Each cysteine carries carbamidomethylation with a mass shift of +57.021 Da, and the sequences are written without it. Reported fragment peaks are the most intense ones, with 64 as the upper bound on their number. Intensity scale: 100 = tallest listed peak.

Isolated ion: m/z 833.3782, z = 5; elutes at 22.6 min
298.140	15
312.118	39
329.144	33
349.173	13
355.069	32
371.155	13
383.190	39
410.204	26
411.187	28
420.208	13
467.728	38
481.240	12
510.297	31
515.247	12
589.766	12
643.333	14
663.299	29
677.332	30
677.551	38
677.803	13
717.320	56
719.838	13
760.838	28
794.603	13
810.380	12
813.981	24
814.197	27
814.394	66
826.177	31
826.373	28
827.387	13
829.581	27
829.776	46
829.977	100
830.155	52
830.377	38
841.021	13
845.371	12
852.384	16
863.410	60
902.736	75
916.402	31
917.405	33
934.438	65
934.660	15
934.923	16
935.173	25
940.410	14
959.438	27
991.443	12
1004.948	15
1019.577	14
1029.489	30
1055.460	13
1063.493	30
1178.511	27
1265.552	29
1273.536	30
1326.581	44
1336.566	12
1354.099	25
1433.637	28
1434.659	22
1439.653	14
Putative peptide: QAEVANQETKEDLPAEN(deam)GETKTEESPASDEAGEKEAKSD (0.55) / QAEVANQETKEDLPAENGETKTEESPASDEAGEKEAKSD picked at isotope +1 (0.25) / QAEVAN(deam)QETKEDLPAENGETKTEESPASDEAGEKEAKSD (0.05)
Source protein: Non-histone chromosomal protein HMG-14 (HMGN1, P05114); Observed mass: 4161.855 Da
Annotation under the best match: 298.14: PAE internal; 312.12: b3-17; 329.14: b3; 349.17: y3; 371.16: PASD internal; 410.20: b4-18; 411.19: b4-17; 420.21: y4; 467.73: y9(2+); 481.24: b5-18; 589.77: y11(2+); 663.30: b12-18(2+); 717.32: y14(2+); 719.84: b13-18(2+); 760.84: y15(2+); 829.78: p-18(5+); 829.98: p-17(5+); 852.38: b8-18; 863.41: y8; 917.41: y9-17; 934.44: y9; 934.92: b17(2+); 940.41: y18(2+); 1063.49: y10; 1178.51: y11; 1265.55: y12; 1326.58: b12-17; 1336.57: y13; 1354.10: y26(2+); 1433.64: y14; 1439.65: b13-17

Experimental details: The analysed material came from Homo sapiens. Experimental condition: clinical group: rheumatoid arthritis; material: CD4+ T cells; method: LC-MS/MS Q Exactive. The fragments were produced by HCD.